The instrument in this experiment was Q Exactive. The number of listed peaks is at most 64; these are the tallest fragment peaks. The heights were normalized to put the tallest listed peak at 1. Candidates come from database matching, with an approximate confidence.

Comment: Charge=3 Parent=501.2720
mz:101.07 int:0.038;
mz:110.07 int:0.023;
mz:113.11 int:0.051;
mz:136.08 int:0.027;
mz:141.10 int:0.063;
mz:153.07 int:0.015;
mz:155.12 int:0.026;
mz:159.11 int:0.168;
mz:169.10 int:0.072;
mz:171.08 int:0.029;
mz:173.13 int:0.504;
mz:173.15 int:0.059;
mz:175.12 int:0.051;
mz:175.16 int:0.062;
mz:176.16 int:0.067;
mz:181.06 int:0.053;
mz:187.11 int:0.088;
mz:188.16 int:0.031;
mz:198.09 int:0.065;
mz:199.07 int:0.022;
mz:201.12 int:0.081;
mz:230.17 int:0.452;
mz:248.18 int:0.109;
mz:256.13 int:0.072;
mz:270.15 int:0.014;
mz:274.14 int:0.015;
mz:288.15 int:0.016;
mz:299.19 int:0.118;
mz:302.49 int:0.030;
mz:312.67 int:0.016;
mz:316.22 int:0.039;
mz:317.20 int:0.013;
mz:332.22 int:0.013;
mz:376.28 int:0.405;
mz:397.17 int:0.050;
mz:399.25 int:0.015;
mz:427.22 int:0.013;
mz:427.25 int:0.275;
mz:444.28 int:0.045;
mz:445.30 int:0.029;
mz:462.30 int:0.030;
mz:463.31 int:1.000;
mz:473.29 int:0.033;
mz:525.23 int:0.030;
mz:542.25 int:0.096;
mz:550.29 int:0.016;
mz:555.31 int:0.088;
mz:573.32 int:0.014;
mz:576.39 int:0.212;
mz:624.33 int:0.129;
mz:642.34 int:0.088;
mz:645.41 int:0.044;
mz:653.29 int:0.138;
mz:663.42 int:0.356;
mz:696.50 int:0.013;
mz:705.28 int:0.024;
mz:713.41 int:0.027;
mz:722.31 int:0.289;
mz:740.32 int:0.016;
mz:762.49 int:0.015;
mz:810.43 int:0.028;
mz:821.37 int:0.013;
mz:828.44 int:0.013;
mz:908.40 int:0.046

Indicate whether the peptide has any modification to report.
Yes, it has a TMT 6/10/11-plex tag on the N-terminus, phosphorylation on S1 and a TMT 6/10/11-plex tag on K9.

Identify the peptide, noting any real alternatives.
1) (tmt)-S(ph)QQSVSLSK(tmt) - 0.99

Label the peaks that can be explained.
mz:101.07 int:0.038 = Q immonium;
mz:110.07 int:0.023 = ?;
mz:113.11 int:0.051 = ?;
mz:136.08 int:0.027 = ?;
mz:141.10 int:0.063 = ?;
mz:153.07 int:0.015 = ?;
mz:155.12 int:0.026 = ?;
mz:159.11 int:0.168 = internal-SV-CO;
mz:169.10 int:0.072 = internal-SV-H2O;
mz:171.08 int:0.029 = ?;
mz:173.13 int:0.504 = internal-SL-CO;
mz:173.15 int:0.059 = ?;
mz:175.12 int:0.051 = ?;
mz:175.16 int:0.062 = ?;
mz:176.16 int:0.067 = ?;
mz:181.06 int:0.053 = ?;
mz:187.11 int:0.088 = internal-SV;
mz:188.16 int:0.031 = ?;
mz:198.09 int:0.065 = ?;
mz:199.07 int:0.022 = ?;
mz:201.12 int:0.081 = internal-SL;
mz:230.17 int:0.452 = cleaved tag;
mz:248.18 int:0.109 = ?;
mz:256.13 int:0.072 = internal-SVS-H2O;
mz:270.15 int:0.014 = internal-SLS-H2O;
mz:274.14 int:0.015 = internal-SVS;
mz:288.15 int:0.016 = internal-SLS;
mz:299.19 int:0.118 = ?;
mz:302.49 int:0.030 = ?;
mz:312.67 int:0.016 = ?;
mz:316.22 int:0.039 = ?;
mz:317.20 int:0.013 = ?;
mz:332.22 int:0.013 = ?;
mz:376.28 int:0.405 = y1;
mz:397.17 int:0.050 = b1;
mz:399.25 int:0.015 = ?;
mz:427.22 int:0.013 = ?;
mz:427.25 int:0.275 = b2-H3PO4;
mz:444.28 int:0.045 = ?;
mz:445.30 int:0.029 = y2-H2O;
mz:462.30 int:0.030 = ?;
mz:463.31 int:1.000 = y2;
mz:473.29 int:0.033 = ?;
mz:525.23 int:0.030 = b2;
mz:542.25 int:0.096 = ?;
mz:550.29 int:0.016 = ?;
mz:555.31 int:0.088 = b3-H3PO4;
mz:573.32 int:0.014 = ?;
mz:576.39 int:0.212 = y3;
mz:624.33 int:0.129 = ?;
mz:642.34 int:0.088 = b4-H3PO4;
mz:645.41 int:0.044 = y4-H2O;
mz:653.29 int:0.138 = b3;
mz:663.42 int:0.356 = y4;
mz:696.50 int:0.013 = ?;
mz:705.28 int:0.024 = ?;
mz:713.41 int:0.027 = ?;
mz:722.31 int:0.289 = b4-H2O;
mz:740.32 int:0.016 = b4;
mz:762.49 int:0.015 = y5;
mz:810.43 int:0.028 = ?;
mz:821.37 int:0.013 = b5-H2O;
mz:828.44 int:0.013 = b6-H3PO4;
mz:908.40 int:0.046 = b6-H2O

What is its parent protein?
A-kinase anchor protein 13 (AKAP13, Q12802), residues 1895 to 1903.

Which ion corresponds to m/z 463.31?
That's y2 at m/z 463.31, in other words the last 2 residues (SK), charge 1+.